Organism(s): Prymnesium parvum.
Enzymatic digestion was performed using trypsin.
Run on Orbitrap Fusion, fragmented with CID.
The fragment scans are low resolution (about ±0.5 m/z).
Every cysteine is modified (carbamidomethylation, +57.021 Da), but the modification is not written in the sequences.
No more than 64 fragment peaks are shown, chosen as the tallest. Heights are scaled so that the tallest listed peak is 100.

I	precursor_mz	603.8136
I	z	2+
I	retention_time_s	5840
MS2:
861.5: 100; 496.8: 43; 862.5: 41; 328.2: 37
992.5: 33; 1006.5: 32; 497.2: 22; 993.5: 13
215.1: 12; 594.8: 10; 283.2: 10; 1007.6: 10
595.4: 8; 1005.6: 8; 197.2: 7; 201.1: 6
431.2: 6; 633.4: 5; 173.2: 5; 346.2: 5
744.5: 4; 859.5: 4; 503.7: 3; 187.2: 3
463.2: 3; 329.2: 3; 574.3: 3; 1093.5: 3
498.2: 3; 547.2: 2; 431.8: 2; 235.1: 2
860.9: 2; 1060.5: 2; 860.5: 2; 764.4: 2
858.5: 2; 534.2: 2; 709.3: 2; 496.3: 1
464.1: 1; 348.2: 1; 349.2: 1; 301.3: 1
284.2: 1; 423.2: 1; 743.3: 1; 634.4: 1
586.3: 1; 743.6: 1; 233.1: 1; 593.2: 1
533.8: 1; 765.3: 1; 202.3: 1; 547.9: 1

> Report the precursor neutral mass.
1205.613 Da; that is (m/z − 1.00728) times 2.

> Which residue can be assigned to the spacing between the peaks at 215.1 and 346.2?
The gap is 131.1, which matches methionine (M), residue mass 131.0.

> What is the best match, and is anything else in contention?
ITMPMPIFEK
Reliability: 99%

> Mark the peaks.
187.2	a2
197.2	b2-H2O
215.1	b2
328.2	b3-H2O
346.2	b3
431.2	y7²⁺
496.8	y8²⁺
574.3	b5
594.8	p-H2O²⁺
633.4	y5
634.4	y5+i
764.4	y6
765.3	y6+i
861.5	y7
862.5	y7+i
992.5	y8
993.5	y8+i
1060.5	b9
1093.5	y9

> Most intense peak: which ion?
m/z 861.5 is due to y7, that is, the last 7 residues (PMPIFEK), charge 1+.